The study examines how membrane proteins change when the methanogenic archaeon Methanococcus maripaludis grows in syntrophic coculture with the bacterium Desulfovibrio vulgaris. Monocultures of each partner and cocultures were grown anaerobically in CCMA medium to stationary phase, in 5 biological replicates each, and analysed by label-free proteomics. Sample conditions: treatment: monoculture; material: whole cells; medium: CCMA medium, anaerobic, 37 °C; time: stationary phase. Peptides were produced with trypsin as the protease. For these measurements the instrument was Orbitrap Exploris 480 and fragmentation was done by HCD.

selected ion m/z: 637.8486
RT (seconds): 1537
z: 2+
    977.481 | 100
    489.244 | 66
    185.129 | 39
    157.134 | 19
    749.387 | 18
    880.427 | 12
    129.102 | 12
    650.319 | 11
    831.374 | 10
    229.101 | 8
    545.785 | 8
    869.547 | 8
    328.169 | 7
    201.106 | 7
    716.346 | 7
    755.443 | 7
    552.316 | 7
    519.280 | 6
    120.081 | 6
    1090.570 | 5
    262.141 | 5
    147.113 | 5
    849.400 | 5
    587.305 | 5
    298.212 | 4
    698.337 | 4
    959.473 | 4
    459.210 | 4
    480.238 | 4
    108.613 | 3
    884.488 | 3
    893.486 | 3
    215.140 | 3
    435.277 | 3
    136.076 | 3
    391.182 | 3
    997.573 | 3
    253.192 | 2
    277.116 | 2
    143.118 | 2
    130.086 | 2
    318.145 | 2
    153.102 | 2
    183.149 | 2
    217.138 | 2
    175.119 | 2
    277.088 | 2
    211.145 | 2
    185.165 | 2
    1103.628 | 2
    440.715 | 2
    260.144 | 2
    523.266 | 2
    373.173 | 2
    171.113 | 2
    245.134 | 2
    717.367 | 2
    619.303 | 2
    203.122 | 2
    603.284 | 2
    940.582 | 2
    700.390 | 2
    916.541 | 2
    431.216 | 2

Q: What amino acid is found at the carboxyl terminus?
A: That is lysine (K).

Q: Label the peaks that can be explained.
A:
147.113 → y1+ +K
262.141 → y2+ +D
391.182 → y3+ +E
519.280 → y4+ +K
650.319 → y5+ +M
749.387 → y6+ +V
880.427 → y7+ +M
440.715 → y7++
977.481 → y8+ +P
489.244 → y8++
1090.570 → y9+ +I
545.785 → y9++
185.129 → b2+ +AL
298.212 → b3+ +I
129.102 → y1-H2O+
130.086 → y1-NH3+
373.173 → y3-H2O+
959.473 → y8-H2O+
480.238 → y8-H2O++
157.134 → a2+
183.149 → IP-CO internal
201.106 → PM-CO internal
211.145 → IP internal
229.101 → PM internal
260.144 → MK internal
328.169 → PMV internal
459.210 → PMVM internal
587.305 → PMVMK internal
716.346 → PMVMKE internal

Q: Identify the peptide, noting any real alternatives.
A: ALIPMVMKEDK [0.99]

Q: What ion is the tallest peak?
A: The peak at m/z 977.481 is assigned to y8+, which represents the last 8 residues (PMVMKEDK), charge 1+.